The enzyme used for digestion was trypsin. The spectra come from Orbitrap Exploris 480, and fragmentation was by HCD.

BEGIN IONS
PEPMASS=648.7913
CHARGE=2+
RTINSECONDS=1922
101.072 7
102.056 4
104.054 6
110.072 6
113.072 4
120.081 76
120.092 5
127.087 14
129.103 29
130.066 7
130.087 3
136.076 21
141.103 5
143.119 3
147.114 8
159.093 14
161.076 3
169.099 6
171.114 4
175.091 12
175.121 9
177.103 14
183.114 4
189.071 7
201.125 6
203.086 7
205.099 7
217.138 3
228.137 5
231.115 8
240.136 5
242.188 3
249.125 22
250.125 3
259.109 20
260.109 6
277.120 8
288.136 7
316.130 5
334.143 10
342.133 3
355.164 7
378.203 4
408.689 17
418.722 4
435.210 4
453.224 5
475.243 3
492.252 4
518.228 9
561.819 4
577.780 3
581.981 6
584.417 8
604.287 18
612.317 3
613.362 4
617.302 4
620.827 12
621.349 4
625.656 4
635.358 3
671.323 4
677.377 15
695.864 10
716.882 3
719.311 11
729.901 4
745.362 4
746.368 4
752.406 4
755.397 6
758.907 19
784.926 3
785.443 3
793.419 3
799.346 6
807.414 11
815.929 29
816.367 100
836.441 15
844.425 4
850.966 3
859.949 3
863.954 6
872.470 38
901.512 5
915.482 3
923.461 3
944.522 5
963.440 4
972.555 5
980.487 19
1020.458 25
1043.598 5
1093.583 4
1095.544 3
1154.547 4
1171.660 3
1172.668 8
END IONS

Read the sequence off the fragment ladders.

A neutral mass of 1295.568 Da follows from the precursor at m/z 648.7913 with charge 2+.

y ladder as read from the C-terminus, with water plus a proton (19.018) as the base:
y1 175.121: +156.103 = R
y3 475.243: +300.122 = a gap that may be H + Y, or N + W (this step gives no order)
y4 604.287: +129.044 = E
y5 719.311: +115.024 = D
y6 816.367: +97.056 = P
y7 963.440: +147.073 = F
y8 1020.458: +57.018 = G
Delta (MH+ - last y): 276.12 = a gap that may be E + F (this step gives no order)

b ions: N-terminus first, starting mass one proton (1.007):
b2 277.120: +276.113 = a gap that may be E + F (this step gives no order)
b3 334.143: +57.023 = G

Sequence with mass gaps: [276.113]GFPDE[300.122]R.

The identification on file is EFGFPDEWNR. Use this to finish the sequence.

Gap 276.113 -> EF (276.111)
Gap 300.122 -> WN (300.122)
The whole peptide comes to 1295.557 Da, against 1295.568 measured.

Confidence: very strong, 99%
Fragment ions: a1 (102.056) | immonium F (120.081) | immonium W (159.093) | y1 (175.121) | a2 (249.125) | b2-H2O (259.109) | b2 (277.120) | b3-H2O (316.130) | b3 (334.143) | internal PDE (342.133) | y6^2 (408.689) | y3 (475.243) | y4 (604.287) | y5 (719.311) | y6-NH3 (799.346) | y6 (816.367) | y7 (963.440) | y8 (1020.458)
Likely also present: FKNKEQDYTWIPAADYVQVMNDPVLKK (5+), giving y1 (147.114) | y5 (584.417) | y8 (944.522) | y9 (1043.598) | b9 (1154.547) | y10 (1171.660)